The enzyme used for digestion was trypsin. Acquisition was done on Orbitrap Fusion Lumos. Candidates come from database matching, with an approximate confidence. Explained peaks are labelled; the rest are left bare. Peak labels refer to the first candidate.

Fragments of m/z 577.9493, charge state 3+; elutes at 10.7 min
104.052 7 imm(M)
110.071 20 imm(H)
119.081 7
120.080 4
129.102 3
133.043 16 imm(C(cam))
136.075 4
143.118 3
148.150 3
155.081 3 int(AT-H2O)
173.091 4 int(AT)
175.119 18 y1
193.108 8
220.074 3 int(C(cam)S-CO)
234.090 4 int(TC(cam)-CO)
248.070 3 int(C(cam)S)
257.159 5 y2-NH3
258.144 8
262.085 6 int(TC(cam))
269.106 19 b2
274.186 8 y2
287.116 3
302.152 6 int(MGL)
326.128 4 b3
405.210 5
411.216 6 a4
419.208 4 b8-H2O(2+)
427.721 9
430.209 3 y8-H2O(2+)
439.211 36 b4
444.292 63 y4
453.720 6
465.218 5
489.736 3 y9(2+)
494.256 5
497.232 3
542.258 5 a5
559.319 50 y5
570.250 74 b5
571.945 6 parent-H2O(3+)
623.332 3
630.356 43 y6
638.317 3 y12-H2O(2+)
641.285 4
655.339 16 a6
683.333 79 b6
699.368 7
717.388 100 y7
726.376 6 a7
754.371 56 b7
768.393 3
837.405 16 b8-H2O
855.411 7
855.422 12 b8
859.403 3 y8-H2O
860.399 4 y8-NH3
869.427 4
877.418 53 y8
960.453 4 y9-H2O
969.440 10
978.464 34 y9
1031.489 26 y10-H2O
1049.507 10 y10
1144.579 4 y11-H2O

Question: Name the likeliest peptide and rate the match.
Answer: HMGLMLATC(cam)SADGIVR
Probability: 99%

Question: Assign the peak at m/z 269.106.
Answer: Peak m/z 269.106 -> b2: the first 2 residues (HM), charge 1+.